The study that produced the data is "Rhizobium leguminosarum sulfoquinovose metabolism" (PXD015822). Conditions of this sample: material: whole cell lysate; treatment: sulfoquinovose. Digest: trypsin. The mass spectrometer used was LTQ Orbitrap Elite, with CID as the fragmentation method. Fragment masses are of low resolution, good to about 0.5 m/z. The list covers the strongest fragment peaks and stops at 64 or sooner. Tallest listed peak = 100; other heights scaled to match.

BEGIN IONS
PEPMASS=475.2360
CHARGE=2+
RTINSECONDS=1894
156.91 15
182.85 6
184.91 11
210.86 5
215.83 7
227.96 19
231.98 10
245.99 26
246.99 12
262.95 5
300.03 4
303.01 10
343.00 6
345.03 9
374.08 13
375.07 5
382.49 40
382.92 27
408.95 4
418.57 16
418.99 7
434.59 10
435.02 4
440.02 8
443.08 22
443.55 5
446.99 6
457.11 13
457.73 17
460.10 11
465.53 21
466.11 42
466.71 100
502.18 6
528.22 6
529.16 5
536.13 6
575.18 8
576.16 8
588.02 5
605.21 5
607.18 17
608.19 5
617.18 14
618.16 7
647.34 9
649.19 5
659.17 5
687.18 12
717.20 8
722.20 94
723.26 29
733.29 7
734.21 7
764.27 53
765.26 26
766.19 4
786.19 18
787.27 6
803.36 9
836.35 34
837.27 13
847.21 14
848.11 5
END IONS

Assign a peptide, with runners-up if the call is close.
LNDM(ox)DVVK (high)

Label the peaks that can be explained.
245.99 = y2 | 345.03 = y3 | 460.10 = y4 | 607.18 = y5 | 722.20 = y6 | 836.35 = y7 | 418.57 = y7(2+) | 227.96 = b2 | 343.00 = b3 | 605.21 = b5 | 803.36 = b7 | 443.08 = y4-NH3 | 210.86 = b2-NH3 | 588.02 = b5-NH3 | 687.18 = b6-NH3 | 786.19 = b7-NH3 | 466.11 = precursor-H2O(2+) | 608.19 = y5+i | 723.26 = y6+i | 787.27 = b7-NH3+i | 837.27 = y7+i

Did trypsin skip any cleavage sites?
Zero missed sites.

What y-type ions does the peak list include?
y2, y3, y4, y5, y6 and y7.